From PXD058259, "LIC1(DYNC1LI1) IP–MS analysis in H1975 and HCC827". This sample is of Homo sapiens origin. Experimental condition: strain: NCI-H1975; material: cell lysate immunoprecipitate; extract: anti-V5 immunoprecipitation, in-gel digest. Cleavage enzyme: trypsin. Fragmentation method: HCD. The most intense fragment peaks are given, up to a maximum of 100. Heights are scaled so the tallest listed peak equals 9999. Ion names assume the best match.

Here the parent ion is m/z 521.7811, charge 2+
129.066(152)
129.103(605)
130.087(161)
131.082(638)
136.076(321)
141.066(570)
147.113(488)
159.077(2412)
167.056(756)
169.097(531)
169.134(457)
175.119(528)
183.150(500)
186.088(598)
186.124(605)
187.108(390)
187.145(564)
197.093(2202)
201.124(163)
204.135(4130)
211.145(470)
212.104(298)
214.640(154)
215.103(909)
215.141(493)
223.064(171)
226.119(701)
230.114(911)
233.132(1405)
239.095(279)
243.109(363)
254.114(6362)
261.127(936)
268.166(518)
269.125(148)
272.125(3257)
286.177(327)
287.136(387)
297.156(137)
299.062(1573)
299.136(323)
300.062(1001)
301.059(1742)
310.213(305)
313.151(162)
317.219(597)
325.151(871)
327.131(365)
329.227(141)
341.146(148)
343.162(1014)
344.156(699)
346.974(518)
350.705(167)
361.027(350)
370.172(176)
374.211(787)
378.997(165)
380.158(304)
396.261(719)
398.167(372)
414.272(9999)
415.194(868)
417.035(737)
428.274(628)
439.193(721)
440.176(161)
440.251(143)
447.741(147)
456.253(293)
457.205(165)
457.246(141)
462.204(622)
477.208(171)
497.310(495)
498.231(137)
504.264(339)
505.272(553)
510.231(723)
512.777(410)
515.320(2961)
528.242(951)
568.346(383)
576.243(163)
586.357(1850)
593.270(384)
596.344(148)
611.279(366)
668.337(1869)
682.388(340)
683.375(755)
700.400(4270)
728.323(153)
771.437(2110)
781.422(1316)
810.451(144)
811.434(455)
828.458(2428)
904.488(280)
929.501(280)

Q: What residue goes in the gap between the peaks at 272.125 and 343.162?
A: The observed gap, 71.037, agrees with the residue mass of alanine (A), 71.037.

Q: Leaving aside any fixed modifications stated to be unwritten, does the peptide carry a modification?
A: Yes, the peptide is modified: acetylation on the N-terminus.

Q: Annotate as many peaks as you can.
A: y1 147.113 | y2 204.135 | y3 317.219 | y4 414.272 | y5 515.320 | y6 586.357 | y7 700.400 | y7 2+ 350.705 | y8 771.437 | y9 828.458 | y10 929.501 | b2 215.103 | b3 272.125 | b4 343.162 | b5 457.205 | b6 528.242 | y1-H2O 129.103 | y1-NH3 130.087 | y2-H2O 186.124 | y4-H2O 396.261 | y5-H2O 497.310 | y6-H2O 568.346 | y7-H2O 682.388 | y7-NH3 683.375 | y9-H2O 810.451 | y9-NH3 811.434 | y10-H2O 2+ 456.253 | b2-H2O 197.093 | b3-H2O 254.114 | b4-H2O 325.151 | b5-H2O 439.193 | b5-NH3 440.176 | b6-H2O 510.231 | b7-H2O 611.279 | a2 187.108 | parent-H2O 2+ 512.777 | int. GA 129.066 | int. TG-CO 131.082 | int. TG-H2O 141.066 | int. TG 159.077 | int. PL-CO 183.150 | int. AN 186.088 | int. PL 211.145 | int. TGA-H2O 212.104 | int. TGA 230.114 | int. GAN 243.109 | int. PLG 268.166 | int. NAT-H2O 269.125 | int. NAT 287.136 | int. TGAN 344.156

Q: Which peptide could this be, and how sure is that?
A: [+42.0106]-ATGANATPLGK (prob. 99%)

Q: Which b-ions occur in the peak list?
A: b2, b3, b4, b5 and b6.

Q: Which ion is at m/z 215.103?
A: You are looking at b2 at m/z 215.103, which corresponds to the first 2 residues (AT), charge 1+.

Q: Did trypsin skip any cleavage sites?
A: Zero.